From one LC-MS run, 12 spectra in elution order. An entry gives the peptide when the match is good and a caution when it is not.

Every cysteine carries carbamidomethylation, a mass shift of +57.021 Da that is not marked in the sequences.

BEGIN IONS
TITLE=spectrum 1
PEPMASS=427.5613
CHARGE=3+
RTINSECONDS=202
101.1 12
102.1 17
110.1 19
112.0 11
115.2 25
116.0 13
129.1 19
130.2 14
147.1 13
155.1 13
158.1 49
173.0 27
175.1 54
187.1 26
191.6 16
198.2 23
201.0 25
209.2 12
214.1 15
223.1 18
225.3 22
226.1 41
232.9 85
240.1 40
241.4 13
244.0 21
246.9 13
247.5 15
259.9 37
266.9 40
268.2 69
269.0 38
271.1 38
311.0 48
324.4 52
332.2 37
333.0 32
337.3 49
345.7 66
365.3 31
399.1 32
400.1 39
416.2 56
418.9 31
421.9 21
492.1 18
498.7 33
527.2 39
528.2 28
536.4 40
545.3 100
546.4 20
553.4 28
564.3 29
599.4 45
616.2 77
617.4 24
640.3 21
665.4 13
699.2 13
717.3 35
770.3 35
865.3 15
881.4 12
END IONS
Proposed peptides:
1) (pyro)-QRPQATAEQIR: 0.99
Molecular formula: C53H89N19O18; Precursor error: -1.0 ppm; Explained intensity: 28%; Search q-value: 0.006; Neutral mass: 1279.662 Da
Marked peaks: 175.1 y1+, 416.2 y3+, 545.3 y4+, 616.2 y5+, 717.3 y6+, 112.0 b1+, 268.2 b2+, 365.3 b3+, 564.3 b5+, 665.4 b6+, 865.3 b8+, 240.1 a2+, 421.9 precursor-H2O+++, 546.4 y4+ 13C

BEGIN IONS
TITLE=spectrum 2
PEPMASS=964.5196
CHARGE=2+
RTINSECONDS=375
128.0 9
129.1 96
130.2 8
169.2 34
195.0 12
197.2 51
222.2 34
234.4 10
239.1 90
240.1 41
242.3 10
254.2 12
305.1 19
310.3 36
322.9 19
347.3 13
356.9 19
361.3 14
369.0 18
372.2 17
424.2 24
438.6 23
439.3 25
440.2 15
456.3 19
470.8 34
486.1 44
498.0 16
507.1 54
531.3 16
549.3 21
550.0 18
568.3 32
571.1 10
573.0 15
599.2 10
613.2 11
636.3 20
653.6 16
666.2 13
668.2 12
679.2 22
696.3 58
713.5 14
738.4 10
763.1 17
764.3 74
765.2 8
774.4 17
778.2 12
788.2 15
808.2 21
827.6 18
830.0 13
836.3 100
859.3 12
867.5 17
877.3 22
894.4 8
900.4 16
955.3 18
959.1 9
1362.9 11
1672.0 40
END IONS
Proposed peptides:
1) QKPVLEEQVIKESDASK: 0.99
Molecular formula: C83H142N22O30; Precursor error: -0.8 ppm; Explained intensity: 42%; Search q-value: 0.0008; Neutral mass: 1927.025 Da
Marked peaks: 305.1 y3+, 507.1 y5+, 636.3 y6+, 764.3 y7+, 877.3 y8+, 439.3 y8++, 1362.9 y12+, 738.4 y13++, 788.2 y14++, 1672.0 y15+, 836.3 y15++, 900.4 y16++, 129.1 y1-H2O+, 827.6 y15-H2O++, 239.1 b2-H2O+, 549.3 b5-NH3+, 955.3 precursor-H2O++, 765.2 y7+ 13C

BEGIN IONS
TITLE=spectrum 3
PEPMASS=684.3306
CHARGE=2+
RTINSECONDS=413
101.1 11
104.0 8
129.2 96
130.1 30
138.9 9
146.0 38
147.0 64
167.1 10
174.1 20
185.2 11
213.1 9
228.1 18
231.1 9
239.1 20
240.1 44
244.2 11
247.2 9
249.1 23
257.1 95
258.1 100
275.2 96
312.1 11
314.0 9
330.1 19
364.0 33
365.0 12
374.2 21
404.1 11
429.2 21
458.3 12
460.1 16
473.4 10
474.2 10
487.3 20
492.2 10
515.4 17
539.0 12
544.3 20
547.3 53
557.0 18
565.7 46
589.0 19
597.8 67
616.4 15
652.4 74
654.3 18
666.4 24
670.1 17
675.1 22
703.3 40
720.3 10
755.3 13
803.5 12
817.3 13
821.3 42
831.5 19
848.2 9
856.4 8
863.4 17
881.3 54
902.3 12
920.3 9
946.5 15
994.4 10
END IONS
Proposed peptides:
1) (ac)-MTM(ox)DKSELVQK: 0.99
Molecular formula: C56H98N14O21S2; Precursor error: -0.4 ppm; Explained intensity: 53%; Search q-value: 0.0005; Neutral mass: 1366.647 Da
Marked peaks: 147.0 y1+, 275.2 y2+, 374.2 y3+, 487.3 y4+, 616.4 y5+, 703.3 y6+, 831.5 y7+, 946.5 y8+, 597.8 y10++, 174.1 b1+, 881.3 b7+, 994.4 b8+, 129.2 y1-H2O+, 258.1 y2-NH3+, 404.1 b3-H2O+, 863.4 b7-H2O+, 146.0 a1+, 247.2 a2+, 257.1 y2-H2O+ or b2-H2O+, 547.3 y9++ or b9++, 104.0 imm M

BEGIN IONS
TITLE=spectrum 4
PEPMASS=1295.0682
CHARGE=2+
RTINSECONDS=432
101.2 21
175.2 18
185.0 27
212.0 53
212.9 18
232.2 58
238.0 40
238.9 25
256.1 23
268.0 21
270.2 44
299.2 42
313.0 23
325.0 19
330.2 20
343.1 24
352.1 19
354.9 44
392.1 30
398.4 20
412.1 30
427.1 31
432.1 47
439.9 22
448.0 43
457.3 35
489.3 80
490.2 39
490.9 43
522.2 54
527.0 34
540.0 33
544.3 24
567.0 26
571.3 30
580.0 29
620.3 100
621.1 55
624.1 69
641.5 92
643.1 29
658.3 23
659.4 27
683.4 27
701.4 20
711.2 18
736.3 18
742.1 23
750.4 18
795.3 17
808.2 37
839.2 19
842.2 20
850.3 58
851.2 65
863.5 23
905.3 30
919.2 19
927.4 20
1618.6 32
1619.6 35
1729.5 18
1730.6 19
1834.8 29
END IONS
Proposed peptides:
1) NPGTSTTPSQPNSAGVQDTEMGPCR: 0.90
Molecular formula: C102H165N33O42S2; Precursor error: -0.5 ppm; Explained intensity: 23%; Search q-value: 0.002; Neutral mass: 2588.122 Da
Marked peaks: 175.2 y1+, 432.1 y3+, 489.3 y4+, 620.3 y5+, 850.3 y7+, 1618.6 y15+, 212.0 b2+, 457.3 b5+, 659.4 b7+, 352.1 b4-H2O+, 1619.6 y15+ 13C

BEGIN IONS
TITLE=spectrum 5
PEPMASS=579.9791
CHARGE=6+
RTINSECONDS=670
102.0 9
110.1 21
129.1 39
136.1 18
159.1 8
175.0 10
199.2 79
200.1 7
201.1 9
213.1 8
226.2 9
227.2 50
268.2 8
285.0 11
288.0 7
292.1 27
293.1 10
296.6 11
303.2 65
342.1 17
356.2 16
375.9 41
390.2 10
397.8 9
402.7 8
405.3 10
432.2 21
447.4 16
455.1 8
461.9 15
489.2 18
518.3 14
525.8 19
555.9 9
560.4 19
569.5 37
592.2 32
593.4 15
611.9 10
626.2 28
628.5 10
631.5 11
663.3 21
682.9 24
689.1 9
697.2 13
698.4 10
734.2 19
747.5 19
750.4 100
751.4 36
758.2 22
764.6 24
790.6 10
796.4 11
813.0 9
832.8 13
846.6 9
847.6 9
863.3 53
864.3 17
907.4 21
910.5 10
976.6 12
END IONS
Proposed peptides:
1) ILYKLPGHAGSINEVAFHPDEPIIISASSDKR: 0.50
2) ILYKLPGHAGSINEVAFHPDEPIILSASSDKR: 0.50
Neutral mass: 3473.831 Da
Marked peaks (top candidate): 175.0 y1+, 303.2 y2+, 592.2 y5+, 296.6 y5++, 663.3 y6+, 750.4 y7+, 375.9 y7++, 863.3 y8+, 432.2 y8++, 764.6 y14++, 227.2 b2+, 390.2 b3+, 518.3 b4+, 631.5 b5+, 461.9 b8++, 525.8 b10++, 569.5 b11++, 682.9 b13++, 747.5 b14++, 199.2 a2+, 110.1 imm H, 136.1 imm Y, 593.4 y5+ 13C, 751.4 y7+ 13C, 864.3 y8+ 13C

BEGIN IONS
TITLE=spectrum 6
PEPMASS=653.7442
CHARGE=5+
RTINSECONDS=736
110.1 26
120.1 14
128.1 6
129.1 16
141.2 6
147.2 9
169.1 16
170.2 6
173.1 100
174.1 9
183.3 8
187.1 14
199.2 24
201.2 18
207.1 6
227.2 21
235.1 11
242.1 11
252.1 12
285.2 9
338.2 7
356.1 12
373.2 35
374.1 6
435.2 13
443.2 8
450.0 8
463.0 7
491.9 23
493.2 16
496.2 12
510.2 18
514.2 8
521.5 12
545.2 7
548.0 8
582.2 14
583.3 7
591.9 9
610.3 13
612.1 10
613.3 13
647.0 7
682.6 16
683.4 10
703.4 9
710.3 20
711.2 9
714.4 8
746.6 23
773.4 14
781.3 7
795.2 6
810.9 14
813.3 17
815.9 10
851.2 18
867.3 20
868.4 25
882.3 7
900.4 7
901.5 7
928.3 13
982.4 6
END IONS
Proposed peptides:
1) SIAFHSAVSLDPIKSFEAPATINSASLHPEK: 0.99
Molecular formula: C147H230N38O46; Precursor error: +0.6 ppm; Explained intensity: 46%; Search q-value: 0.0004; Neutral mass: 3263.685 Da
Marked peaks: 147.2 y1+, 373.2 y3+, 187.1 y3++, 510.2 y4+, 710.3 y6+, 781.3 y7+, 868.4 y8+, 982.4 y9+, 491.9 y9++, 714.4 b7+, 813.3 b8+, 900.4 b9+, 613.3 b12++, 129.1 y1-H2O+, 493.2 y4-NH3+, 882.3 b9-H2O+, 173.1 a2+, 356.1 y3-NH3+ or y6++, 110.1 imm H, 120.1 imm F, 374.1 y3+ 13C, 711.2 y6+ 13C

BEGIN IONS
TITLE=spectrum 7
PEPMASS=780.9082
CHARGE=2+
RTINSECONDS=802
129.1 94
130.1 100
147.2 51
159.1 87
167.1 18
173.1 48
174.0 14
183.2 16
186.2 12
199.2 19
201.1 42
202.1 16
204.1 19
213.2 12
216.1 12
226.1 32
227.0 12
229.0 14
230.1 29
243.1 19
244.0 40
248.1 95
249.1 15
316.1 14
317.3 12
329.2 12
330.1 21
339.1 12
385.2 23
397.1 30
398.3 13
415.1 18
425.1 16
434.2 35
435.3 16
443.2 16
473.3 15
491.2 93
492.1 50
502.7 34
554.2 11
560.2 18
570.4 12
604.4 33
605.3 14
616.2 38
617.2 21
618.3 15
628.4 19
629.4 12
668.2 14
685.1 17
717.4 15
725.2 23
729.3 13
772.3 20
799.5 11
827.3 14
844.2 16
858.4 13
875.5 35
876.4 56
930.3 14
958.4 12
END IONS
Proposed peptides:
1) (pyro)-QMSIDKGTLIGWTK: 0.99
Molecular formula: C70H113N17O21S; Precursor error: +0.1 ppm; Explained intensity: 47%; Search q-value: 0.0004; Neutral mass: 1559.802 Da
Marked peaks: 147.2 y1+, 248.1 y2+, 434.2 y3+, 491.2 y4+, 604.4 y5+, 717.4 y6+, 875.5 y8+, 243.1 b2+, 330.1 b3+, 443.2 b4+, 844.2 b8+, 129.1 y1-H2O+, 130.1 y1-NH3+, 473.3 y4-H2O+, 226.1 b2-NH3+, 827.3 b8-NH3+, 415.1 a4+, 159.1 imm W, 605.3 y5+ 13C

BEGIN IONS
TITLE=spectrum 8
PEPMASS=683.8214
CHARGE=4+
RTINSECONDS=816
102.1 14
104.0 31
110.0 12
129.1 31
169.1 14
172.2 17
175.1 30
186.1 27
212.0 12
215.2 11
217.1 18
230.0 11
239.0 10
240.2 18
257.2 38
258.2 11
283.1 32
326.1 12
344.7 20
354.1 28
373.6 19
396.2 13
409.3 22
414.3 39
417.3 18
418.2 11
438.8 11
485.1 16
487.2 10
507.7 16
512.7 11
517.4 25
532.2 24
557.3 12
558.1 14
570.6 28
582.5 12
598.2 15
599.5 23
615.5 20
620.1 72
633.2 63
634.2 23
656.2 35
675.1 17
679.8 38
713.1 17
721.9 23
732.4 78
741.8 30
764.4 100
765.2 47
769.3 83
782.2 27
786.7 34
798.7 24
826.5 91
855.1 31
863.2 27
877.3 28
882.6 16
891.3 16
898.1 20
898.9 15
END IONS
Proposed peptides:
1) TKYDEETTAKADEIEMIMTDLER: 0.99
Molecular formula: C114H186N28O45S2; Precursor error: -0.1 ppm; Explained intensity: 30%; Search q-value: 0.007; Neutral mass: 2731.256 Da
Marked peaks: 175.1 y1+, 417.3 y3+, 532.2 y4+, 633.2 y5+, 764.4 y6+, 877.3 y7+, 230.0 b2+, 741.8 b13++, 863.2 b15++, 620.1 b11++ or b5-NH3+, 104.0 imm M, 634.2 y5+ 13C, 765.2 y6+ 13C

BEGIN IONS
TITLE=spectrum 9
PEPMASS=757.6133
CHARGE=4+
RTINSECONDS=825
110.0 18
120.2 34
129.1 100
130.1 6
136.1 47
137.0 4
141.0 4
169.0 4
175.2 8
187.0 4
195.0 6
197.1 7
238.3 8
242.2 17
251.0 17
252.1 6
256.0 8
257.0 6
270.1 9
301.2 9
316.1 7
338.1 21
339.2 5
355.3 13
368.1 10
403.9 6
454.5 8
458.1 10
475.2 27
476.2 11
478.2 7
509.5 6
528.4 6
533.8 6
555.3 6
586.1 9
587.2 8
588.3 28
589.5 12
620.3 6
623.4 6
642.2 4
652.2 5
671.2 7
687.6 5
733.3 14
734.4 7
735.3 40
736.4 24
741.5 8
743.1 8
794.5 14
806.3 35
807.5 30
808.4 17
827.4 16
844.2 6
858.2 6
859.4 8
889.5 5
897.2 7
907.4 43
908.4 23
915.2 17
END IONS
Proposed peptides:
1) IKLGDYHFYGFGTDVDYETAFIHYR: 0.99
Molecular formula: C144H195N33O40; Precursor error: +0.1 ppm; Explained intensity: 54%; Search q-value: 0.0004; Neutral mass: 3026.424 Da
Marked peaks: 175.2 y1+, 338.1 y2+, 475.2 y3+, 238.3 y3++, 588.3 y4+, 735.3 y5+, 368.1 y5++, 806.3 y6+, 907.4 y7+, 242.2 b2+, 355.3 b3+, 827.4 b7+, 671.2 b11++, 915.2 b16++, 458.1 y3-NH3+, 889.5 y7-H2O+, 741.5 b13-H2O++ or b19+++, 110.0 imm H, 120.2 imm F, 136.1 imm Y, 476.2 y3+ 13C, 589.5 y4+ 13C, 736.4 y5+ 13C, 908.4 y7+ 13C

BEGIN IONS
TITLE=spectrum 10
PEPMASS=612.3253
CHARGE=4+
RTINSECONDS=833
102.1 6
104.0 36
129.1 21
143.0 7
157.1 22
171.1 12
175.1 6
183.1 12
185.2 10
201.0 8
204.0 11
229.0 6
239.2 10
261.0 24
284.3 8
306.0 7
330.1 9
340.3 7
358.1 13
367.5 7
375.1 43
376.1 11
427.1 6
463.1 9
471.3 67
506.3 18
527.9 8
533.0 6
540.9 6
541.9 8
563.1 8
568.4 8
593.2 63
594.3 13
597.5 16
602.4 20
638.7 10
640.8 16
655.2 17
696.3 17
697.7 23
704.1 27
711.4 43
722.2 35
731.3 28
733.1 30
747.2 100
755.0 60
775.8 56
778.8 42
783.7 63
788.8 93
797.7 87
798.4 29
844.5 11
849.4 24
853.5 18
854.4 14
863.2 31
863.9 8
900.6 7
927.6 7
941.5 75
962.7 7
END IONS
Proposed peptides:
1) LADLIERDRLLLATMESMNGGK: 0.99
Molecular formula: C103H180N30O34S2; Precursor error: +0.1 ppm; Explained intensity: 47%; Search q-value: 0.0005; Neutral mass: 2445.272 Da
Marked peaks: 204.0 y2+, 261.0 y3+, 375.1 y4+, 506.3 y5+, 593.2 y6+, 722.2 y7+, 853.5 y8+, 427.1 y8++, 755.0 y20+++, 185.2 b2+, 541.9 b9++, 711.4 b12++, 747.2 b13++, 797.7 b14++, 863.2 b15++, 927.6 b16++, 129.1 y1-H2O+, 358.1 y4-NH3+, 704.1 y7-H2O+, 157.1 a2+, 655.2 b6+ or b11++, 104.0 imm M, 376.1 y4+ 13C, 594.3 y6+ 13C

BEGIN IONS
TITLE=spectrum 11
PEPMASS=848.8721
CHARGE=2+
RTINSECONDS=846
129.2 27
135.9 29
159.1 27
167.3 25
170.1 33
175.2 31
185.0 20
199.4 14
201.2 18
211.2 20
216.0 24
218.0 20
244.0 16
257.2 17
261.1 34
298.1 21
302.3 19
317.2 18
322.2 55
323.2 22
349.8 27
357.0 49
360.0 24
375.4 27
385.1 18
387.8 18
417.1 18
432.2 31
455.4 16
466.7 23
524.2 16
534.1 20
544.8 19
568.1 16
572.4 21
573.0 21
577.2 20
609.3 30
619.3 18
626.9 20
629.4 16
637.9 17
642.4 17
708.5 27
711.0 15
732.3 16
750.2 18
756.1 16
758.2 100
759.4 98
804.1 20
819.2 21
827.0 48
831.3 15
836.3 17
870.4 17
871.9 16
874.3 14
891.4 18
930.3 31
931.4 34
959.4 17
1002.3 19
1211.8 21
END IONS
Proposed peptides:
1) EMNMNFGDWHLFR: 0.98
Molecular formula: C76H105N21O20S2; Precursor error: +0.6 ppm; Explained intensity: 11%; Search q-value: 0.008; Neutral mass: 1695.730 Da
Marked peaks: 175.2 y1+, 322.2 y2+, 572.4 y4+, 261.1 b2+, 159.1 imm W

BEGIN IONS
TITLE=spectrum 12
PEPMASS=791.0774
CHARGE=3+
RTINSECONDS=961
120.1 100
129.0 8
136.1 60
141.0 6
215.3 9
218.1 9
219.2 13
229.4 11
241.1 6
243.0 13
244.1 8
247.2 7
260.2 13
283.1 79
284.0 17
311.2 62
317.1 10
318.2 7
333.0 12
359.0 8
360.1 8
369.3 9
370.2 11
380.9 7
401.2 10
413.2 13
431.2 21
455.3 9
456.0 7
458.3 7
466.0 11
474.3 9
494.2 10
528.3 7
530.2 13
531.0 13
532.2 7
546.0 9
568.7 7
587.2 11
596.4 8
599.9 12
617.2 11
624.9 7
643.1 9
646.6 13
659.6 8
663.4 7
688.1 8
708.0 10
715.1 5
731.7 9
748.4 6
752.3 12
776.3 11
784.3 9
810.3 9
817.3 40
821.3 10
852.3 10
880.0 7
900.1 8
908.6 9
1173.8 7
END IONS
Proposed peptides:
1) FYFVGDEDLLEIIGNSKNVAK: 0.99
Molecular formula: C109H167N25O34; Precursor error: -0.2 ppm; Explained intensity: 51%; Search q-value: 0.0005; Neutral mass: 2370.210 Da
Marked peaks: 218.1 y2+, 317.1 y3+, 431.2 y4+, 646.6 y6+, 380.9 y7++, 817.3 y8+, 466.0 y9++, 587.2 y11++, 880.0 y16++, 311.2 b2+, 458.3 b3+, 129.0 y1-H2O+, 413.2 y4-H2O+, 748.4 y14-H2O++, 283.1 a2+, 120.1 imm F, 136.1 imm Y

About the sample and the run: The protease here was trypsin. Spectra from Orbitrap Fusion Lumos. Fragments were measured at unit resolution, so match them within 0.5 m/z.